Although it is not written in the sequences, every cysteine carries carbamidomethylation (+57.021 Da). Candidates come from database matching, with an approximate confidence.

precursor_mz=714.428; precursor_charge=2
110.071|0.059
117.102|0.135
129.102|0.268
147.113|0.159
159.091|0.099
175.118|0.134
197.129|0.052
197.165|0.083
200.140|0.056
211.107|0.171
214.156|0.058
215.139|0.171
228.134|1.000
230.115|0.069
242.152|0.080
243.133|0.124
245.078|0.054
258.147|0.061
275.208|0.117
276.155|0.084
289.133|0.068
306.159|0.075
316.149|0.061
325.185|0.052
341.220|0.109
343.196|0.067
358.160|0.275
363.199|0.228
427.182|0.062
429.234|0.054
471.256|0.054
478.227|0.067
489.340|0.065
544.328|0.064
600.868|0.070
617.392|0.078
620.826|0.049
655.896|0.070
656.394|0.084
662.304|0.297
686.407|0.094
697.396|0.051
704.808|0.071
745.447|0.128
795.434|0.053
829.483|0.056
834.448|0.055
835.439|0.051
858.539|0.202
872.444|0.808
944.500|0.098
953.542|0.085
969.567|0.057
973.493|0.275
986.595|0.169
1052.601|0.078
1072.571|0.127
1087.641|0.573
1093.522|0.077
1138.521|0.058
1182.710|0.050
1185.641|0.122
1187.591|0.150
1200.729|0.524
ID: VQITQLQQTIKK
Est. probability: 99%
Alternatives: n/a
Modifications: none; Intensity explained: 51%; Bond coverage: 9 of 11; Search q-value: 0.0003; From protein: Keratin, type II cytoskeletal 78 (KRT78, A6QNX5); Residues: 321-332; Residues whose order the peaks leave open: V1-Q2, T9-I10
Fragment annotation: 129.102 = y1-H2O; 147.113 = y1; 197.129 = IT-H2O internal; 200.140 = a2; 211.107 = b2-NH3; 214.156 = QI-CO internal; 215.139 = IT internal; 228.134 = b2; 230.115 = TQ internal; 242.152 = QI internal; 275.208 = y2; 325.185 = QIT-H2O internal; 341.220 = b3; 343.196 = QIT internal; 471.256 = QITQ internal; 489.340 = y4; 544.328 = y9²⁺; 600.868 = y10²⁺; 617.392 = y5; 655.896 = y11-H2O²⁺; 656.394 = y11-NH3²⁺; 745.447 = y6; 858.539 = y7; 969.567 = y8-NH3; 986.595 = y8; 1087.641 = y9; 1182.710 = y10-H2O; 1200.729 = y10
Probably mixed in: IEDVTPIPSDSTR, charge 2, m/z 715.36; its peaks: 175.118 = y1; 243.133 = b2; 358.160 = b3; 363.199 = y3; 478.227 = y4; 662.304 = y6; 872.444 = y8; 973.493 = y9; 1187.591 = y11

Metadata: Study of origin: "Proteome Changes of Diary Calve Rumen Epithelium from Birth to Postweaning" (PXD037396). The origin of the sample is Bos taurus. The study follows how the rumen epithelium of dairy calves changes in protein make-up from birth to after weaning. Male Holstein calves were sampled at day 0, 30, 60 and 90 of age, five per age. Their rumen epithelium was profiled by label-free shotgun proteomics. The enzyme used for digestion was trypsin. Data were collected with HCD fragmentation on Q Exactive HF.